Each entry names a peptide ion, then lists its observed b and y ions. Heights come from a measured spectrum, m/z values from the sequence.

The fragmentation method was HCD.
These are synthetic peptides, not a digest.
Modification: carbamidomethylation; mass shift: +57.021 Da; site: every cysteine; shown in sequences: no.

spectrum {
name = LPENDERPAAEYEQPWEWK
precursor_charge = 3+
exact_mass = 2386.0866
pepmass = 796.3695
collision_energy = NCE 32
{147.113, 300} y(1)
{211.144, 230} b(2)
{333.192, 1000} y(2)
{340.187, 60} b(3)
{373.187, 100} y(5)^2
{454.230, 30} b(4)
{462.235, 200} y(3)
{511.749, 20} b(9)^2
{569.257, 80} b(5)
{611.789, 90} b(11)^2
{648.314, 90} y(4)
{683.309, 20} y(10)^2
{693.320, 70} b(12)^2
{745.367, 890} y(5)
{757.842, 90} b(13)^2
{767.354, 40} y(12)^2
{821.871, 140} b(14)^2
{845.405, 80} y(13)^2
{854.400, 40} b(7)
{873.425, 100} y(6)
{909.926, 430} y(14)^2
{963.437, 70} b(16)^2
{967.439, 130} y(15)^2
{1002.468, 120} y(7)
{1022.490, 20} b(9)
{1024.461, 600} y(16)^2
{1088.982, 690} y(17)^2
{1093.527, 40} b(10)
{1137.509, 420} y(18)^2
{1165.531, 150} y(8)
{1222.570, 60} b(11)
{1294.574, 50} y(9)
{1365.611, 30} y(10)
{1385.633, 30} b(12)
{1436.648, 20} y(11)
{1514.676, 50} b(13)
{1533.701, 50} y(12)
{1642.734, 70} b(14)
}

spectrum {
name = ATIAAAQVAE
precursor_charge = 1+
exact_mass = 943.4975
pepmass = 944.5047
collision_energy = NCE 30
{219.098, 190} y(2)
{286.176, 443} b(3)
{318.166, 165} y(3)
{357.213, 1000} b(4)
{428.250, 962} b(5)
{446.225, 165} y(4)
{499.287, 570} b(6)
{627.346, 494} b(7)
{726.414, 342} b(8)
}

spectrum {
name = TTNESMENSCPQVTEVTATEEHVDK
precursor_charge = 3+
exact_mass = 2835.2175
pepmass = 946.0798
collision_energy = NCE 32
{147.113, 80} y(1)
{203.103, 290} b(2)
{262.140, 170} y(2)
{317.146, 120} b(3)
{361.208, 120} y(3)
{446.188, 190} b(4)
{498.267, 430} y(4)
{533.220, 100} b(5)
{564.780, 40} y(10)^2
{627.310, 250} y(5)
{664.261, 80} b(6)
{679.825, 50} y(12)^2
{756.352, 200} y(6)
{793.303, 130} b(7)
{841.915, 310} y(15)^2
{857.400, 480} y(7)
{907.346, 70} b(8)
{921.931, 60} y(16)^2
{928.437, 510} y(8)
{994.378, 100} b(9)
{1029.485, 1000} y(9)
{1128.553, 510} y(10)
{1154.409, 70} b(10)
{1196.026, 60} y(21)^2
{1257.596, 400} y(11)
{1358.643, 890} y(12)
{1379.520, 30} b(12)
{1457.712, 260} y(13)
{1585.770, 30} y(14)
{1682.823, 370} y(15)
}

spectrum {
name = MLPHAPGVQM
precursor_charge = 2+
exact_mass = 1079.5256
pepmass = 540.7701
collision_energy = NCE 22
{150.058, 380} y(1)
{245.132, 550} b(2)
{278.117, 400} y(2)
{377.185, 20} y(3)
{402.215, 90} b(8)^2
{418.708, 290} y(8)^2
{466.245, 1000} b(9)^2
{475.250, 40} y(9)^2
{479.243, 50} b(4)
{531.260, 230} y(5)
{550.281, 260} b(5)
{602.297, 60} y(6)
{647.333, 30} b(6)
{704.355, 70} b(7)
{739.356, 20} y(7)
{803.423, 730} b(8)
{836.408, 690} y(8)
{931.482, 330} b(9)
{949.492, 50} y(9)
}

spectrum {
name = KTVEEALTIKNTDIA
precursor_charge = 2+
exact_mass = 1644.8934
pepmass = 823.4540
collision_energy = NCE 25
{203.139, 60} y(2)
{230.150, 70} b(2)
{329.218, 50} b(3)
{419.214, 20} y(4)
{458.261, 70} b(4)
{533.257, 40} y(5)
{587.304, 120} b(5)
{614.351, 60} b(11)^2
{658.341, 170} b(6)
{659.348, 30} y(12)^2
{661.352, 240} y(6)
{664.875, 150} b(12)^2
{722.388, 1000} b(13)^2
{771.425, 320} b(7)
{774.436, 120} y(7)
{778.930, 880} b(14)^2
{872.472, 180} b(8)
{875.483, 180} y(8)
{985.556, 350} b(9)
{988.567, 80} y(9)
{1059.604, 80} y(10)
{1113.651, 80} b(10)
{1188.647, 60} y(11)
{1317.690, 50} y(12)
{1416.758, 20} y(13)
{1517.806, 20} y(14)
}

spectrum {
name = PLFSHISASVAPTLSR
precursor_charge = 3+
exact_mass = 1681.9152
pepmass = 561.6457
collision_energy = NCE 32
{175.119, 50} y(1)
{211.144, 90} b(2)
{262.151, 20} y(2)
{287.171, 390} y(5)^2
{291.655, 60} b(5)^2
{322.690, 40} y(6)^2
{348.197, 30} b(6)^2
{358.213, 20} b(3)
{375.235, 60} y(3)
{391.713, 80} b(7)^2
{427.232, 70} b(8)^2
{470.748, 190} b(9)^2
{476.283, 160} y(4)
{520.282, 20} b(10)^2
{555.801, 20} b(11)^2
{573.336, 1000} y(5)
{582.303, 150} b(5)
{619.846, 30} y(12)^2
{644.373, 370} y(6)
{695.388, 80} b(6)
{736.896, 40} y(14)^2
{743.441, 90} y(7)
{782.420, 30} b(7)
{793.438, 40} y(15)^2
{830.473, 110} y(8)
{853.457, 50} b(8)
{901.510, 80} y(9)
{940.489, 160} b(9)
{988.542, 210} y(10)
{1039.557, 40} b(10)
{1101.626, 30} y(11)
{1110.594, 40} b(11)
}

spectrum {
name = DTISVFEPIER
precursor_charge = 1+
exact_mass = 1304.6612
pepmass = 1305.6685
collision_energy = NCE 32
{175.119, 700} y(1)
{304.162, 70} y(2)
{330.166, 50} b(3)
{417.198, 140} b(4)
{514.298, 1000} y(4)
{516.266, 50} b(5)
{643.341, 70} y(5)
{1190.642, 80} y(10)
}

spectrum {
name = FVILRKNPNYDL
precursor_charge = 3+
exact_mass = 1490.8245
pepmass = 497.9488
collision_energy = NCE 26
{132.102, 309} y(1)
{247.144, 284} b(2)
{360.228, 37} b(3)
{436.279, 12} b(7)^2
{541.827, 74} b(9)^2
{566.809, 136} y(9)^2
{621.288, 37} y(5)
{623.359, 1000} b(10)^2
{629.413, 12} b(5)
{672.885, 309} y(11)^2
{680.872, 543} b(11)^2
{757.508, 25} b(6)
{871.551, 37} b(7)
}

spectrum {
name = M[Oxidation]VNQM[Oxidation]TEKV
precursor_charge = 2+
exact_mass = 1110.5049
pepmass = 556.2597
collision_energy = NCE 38
{118.086, 117} y(1)
{246.181, 1000} y(2)
{247.111, 553} b(2)
{361.154, 213} b(3)
{375.224, 181} y(3)
{476.271, 319} y(4)
{489.213, 192} b(4)
{623.307, 330} y(5)
{751.365, 192} y(6)
{865.408, 819} y(7)
}